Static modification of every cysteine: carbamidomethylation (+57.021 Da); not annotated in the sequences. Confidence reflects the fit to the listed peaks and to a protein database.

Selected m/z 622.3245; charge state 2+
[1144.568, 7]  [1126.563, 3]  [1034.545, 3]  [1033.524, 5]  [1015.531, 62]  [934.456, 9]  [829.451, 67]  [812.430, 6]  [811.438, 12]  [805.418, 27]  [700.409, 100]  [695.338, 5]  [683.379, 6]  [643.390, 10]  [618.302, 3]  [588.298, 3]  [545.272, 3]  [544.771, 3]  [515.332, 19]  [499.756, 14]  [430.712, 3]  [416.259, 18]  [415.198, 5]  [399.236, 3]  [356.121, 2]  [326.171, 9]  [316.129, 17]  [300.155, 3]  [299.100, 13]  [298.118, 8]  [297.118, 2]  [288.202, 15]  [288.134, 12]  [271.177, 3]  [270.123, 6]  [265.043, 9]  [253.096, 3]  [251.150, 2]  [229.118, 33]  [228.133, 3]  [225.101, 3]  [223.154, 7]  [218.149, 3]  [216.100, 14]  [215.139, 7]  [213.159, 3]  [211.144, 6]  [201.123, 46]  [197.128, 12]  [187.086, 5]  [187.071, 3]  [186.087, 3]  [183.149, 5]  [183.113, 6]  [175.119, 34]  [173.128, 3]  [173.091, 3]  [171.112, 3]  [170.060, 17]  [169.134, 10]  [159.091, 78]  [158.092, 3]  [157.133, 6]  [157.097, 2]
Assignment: VEWEGQVQLR (prob. 99%)
PTMs: none
Formula: C55H86N16O17
Error: -1.0 ppm
Matched intensity: 72%
Bond coverage: 9 of 9
Organism: Ruegeria pomeroyi
Observed mass: 1242.634 Da
What each peak is: 700.409 = y6 | 159.091 = immonium W | 829.451 = y7 | 1015.531 = y8 | 201.123 = a2 | 175.119 = y1 | 229.118 = b2 | 515.332 = y4 | 416.259 = y3 | 316.129 = int EW | 288.202 = y2 | 499.756 = y8-NH3(2+) | 811.438 = y7-H2O | 288.134 = int EW-CO | 643.390 = y5 | 298.118 = int EW-H2O | 1144.568 = y9 | 683.379 = y6-NH3 | 812.430 = y7-NH3 | 415.198 = b3 | 228.133 = int QV | 399.236 = y3-NH3 | 1126.563 = y9-H2O | 271.177 = y2-NH3 | 187.071 = int EG | 186.087 = int GQ | 158.092 = y1-NH3

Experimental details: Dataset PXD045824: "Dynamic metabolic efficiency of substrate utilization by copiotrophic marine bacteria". Species listed for the study: Alteromonas macleodii and Ruegeria pomeroyi DSS-3. Sample details: strain: DSS-3; material: cells; medium: acetate. Cleaved with trypsin. For these measurements the instrument was Orbitrap Fusion.